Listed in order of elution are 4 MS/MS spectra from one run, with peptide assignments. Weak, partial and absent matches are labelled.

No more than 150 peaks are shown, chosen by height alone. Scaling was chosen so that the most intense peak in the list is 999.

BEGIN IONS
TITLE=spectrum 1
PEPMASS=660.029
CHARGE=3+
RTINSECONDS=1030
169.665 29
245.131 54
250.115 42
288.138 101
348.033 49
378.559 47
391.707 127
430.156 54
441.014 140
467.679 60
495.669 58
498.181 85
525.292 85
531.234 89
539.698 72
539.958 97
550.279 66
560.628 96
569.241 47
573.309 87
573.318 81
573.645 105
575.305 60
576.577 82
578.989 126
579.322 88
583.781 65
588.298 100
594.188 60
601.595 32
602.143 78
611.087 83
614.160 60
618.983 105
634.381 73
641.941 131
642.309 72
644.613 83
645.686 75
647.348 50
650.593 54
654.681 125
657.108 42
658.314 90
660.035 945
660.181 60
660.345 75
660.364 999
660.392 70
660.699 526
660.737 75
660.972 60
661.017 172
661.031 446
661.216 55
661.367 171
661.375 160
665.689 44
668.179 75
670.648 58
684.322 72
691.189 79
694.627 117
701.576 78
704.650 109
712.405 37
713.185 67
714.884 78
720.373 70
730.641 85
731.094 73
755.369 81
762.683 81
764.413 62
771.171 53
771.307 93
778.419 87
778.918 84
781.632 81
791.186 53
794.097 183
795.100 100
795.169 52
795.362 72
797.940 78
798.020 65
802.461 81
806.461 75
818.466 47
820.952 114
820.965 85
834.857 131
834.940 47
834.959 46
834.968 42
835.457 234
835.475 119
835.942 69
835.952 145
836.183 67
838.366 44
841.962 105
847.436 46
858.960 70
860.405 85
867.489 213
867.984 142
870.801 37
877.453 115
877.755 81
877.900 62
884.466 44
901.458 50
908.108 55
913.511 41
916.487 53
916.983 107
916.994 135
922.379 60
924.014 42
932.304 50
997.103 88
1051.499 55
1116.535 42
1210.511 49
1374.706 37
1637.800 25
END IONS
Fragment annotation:
m/z 525.292: y8++
m/z 867.489: y14++
m/z 924.014: y15++ +L
m/z 245.131: b2+ +ML
m/z 647.348: b11++
m/z 778.419: b13++ +YV
m/z 834.959: b14++ +L
m/z 916.487: b15++ +Y
m/z 858.960: y14-NH3++
m/z 720.373: b12-NH3++
m/z 778.918: b13++ 13C
m/z 867.984: y14++ 13C
m/z 916.983: b15++ 13C
Top hit: MLPSTSRRLNHYVLYK
ID confidence: 60%

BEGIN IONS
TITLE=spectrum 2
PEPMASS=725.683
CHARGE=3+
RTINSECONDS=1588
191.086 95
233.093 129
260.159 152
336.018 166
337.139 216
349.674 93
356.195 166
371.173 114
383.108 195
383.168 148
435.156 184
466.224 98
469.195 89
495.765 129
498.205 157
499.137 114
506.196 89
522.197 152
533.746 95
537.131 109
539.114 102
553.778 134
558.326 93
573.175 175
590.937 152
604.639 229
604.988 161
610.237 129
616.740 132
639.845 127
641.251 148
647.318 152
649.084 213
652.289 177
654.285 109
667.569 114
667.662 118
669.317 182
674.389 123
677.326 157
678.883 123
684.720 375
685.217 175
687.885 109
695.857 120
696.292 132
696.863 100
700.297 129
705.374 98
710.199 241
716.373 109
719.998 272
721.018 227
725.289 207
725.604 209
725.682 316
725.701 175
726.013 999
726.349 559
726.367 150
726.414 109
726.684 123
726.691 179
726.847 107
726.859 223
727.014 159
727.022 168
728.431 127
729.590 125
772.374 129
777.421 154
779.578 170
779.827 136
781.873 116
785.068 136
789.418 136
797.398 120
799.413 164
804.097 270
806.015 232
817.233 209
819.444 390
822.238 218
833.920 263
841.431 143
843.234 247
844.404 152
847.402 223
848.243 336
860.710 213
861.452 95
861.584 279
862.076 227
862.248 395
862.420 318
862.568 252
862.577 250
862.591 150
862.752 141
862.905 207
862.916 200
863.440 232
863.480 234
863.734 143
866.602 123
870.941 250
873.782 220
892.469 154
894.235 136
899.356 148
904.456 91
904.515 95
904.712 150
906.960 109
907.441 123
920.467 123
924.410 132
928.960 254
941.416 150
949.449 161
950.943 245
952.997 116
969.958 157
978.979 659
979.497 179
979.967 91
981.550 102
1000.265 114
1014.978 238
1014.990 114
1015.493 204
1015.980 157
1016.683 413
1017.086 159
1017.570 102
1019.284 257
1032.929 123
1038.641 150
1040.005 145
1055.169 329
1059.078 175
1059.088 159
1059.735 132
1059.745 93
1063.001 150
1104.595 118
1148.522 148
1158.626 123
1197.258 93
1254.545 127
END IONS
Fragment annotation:
m/z 260.159: y2+ +IQ
m/z 705.374: y6+
m/z 904.515: y8+ +KA
m/z 789.418: y14++
m/z 870.941: y15++ +Y
m/z 978.979: y17++ +TD
m/z 435.156: b4+
m/z 1014.978: b18++
m/z 969.958: y17-H2O++
m/z 383.168: b7-H2O++
m/z 191.086: a2+
m/z 719.998: parent-NH3+++
m/z 725.682: parent+++
Top hit: SMTDYGKDLMEKAKTSEIQ
ID confidence: 55%

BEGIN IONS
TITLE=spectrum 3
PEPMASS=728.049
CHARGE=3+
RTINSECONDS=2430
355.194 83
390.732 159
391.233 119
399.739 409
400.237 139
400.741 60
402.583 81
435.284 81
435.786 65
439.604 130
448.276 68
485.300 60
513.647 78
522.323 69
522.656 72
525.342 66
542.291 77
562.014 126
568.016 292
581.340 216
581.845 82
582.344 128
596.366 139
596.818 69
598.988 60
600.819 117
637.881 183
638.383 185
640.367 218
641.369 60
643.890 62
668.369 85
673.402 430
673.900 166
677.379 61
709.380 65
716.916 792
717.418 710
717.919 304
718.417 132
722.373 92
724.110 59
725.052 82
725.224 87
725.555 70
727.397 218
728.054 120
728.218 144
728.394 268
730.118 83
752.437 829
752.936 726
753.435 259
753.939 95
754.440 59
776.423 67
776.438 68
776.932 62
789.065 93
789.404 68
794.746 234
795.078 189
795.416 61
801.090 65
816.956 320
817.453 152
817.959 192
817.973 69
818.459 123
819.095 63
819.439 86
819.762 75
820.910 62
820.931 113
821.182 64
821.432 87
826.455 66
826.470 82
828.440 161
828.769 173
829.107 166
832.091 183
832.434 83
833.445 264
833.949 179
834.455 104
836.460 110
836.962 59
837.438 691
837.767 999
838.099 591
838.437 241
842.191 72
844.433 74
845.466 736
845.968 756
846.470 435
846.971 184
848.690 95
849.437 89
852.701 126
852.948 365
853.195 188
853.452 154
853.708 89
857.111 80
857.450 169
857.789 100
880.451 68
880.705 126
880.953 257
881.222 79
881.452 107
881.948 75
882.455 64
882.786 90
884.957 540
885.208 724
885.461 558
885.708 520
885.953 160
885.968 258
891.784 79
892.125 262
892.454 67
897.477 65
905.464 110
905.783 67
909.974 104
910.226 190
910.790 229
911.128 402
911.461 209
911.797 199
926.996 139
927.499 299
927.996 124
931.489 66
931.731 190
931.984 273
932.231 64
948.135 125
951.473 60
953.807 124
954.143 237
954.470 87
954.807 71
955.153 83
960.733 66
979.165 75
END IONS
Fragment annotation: no ion series assigned
Top hit: no reliable match

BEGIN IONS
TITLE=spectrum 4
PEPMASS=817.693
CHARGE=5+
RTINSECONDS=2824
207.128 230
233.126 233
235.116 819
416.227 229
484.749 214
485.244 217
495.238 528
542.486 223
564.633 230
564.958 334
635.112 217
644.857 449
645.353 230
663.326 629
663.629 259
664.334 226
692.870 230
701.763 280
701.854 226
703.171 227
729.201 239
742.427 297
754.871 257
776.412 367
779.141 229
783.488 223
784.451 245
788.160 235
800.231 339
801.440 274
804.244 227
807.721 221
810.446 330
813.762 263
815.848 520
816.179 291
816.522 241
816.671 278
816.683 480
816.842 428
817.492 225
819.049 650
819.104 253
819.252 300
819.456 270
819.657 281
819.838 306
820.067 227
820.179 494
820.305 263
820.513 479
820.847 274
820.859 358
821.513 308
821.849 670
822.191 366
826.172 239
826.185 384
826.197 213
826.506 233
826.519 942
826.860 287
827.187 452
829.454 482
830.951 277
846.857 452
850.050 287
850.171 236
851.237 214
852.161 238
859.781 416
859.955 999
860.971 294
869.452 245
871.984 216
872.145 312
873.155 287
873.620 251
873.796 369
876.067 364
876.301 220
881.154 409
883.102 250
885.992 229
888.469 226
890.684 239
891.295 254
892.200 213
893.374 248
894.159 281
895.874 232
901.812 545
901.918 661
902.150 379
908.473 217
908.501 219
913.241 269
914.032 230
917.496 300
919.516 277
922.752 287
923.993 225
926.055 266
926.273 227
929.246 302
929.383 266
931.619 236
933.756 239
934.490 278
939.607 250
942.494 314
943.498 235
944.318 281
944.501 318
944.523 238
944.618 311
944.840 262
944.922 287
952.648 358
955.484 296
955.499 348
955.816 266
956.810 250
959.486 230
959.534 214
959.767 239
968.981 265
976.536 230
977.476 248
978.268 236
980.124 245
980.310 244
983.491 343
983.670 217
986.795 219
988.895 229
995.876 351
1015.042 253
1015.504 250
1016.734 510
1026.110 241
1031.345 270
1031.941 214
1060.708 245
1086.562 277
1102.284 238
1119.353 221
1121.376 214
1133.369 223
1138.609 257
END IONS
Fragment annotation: no ion series assigned
Top hit: unidentified

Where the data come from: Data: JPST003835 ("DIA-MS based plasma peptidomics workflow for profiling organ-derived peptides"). The specimen is from Mus musculus. Endogenous peptide extraction from mouse plasma (6 µL equivalent) and organs (400 µg equivalent); timsTOF HT LC-MS with DDA and DIA acquisition; some liver DDA runs compare precursor charge ranges 1-5 and 2-5. Experimental condition: material: kidney; extract: endogenous peptide extract. Measurement was carried out with no protease digestion. Data were collected on timsTOF HT.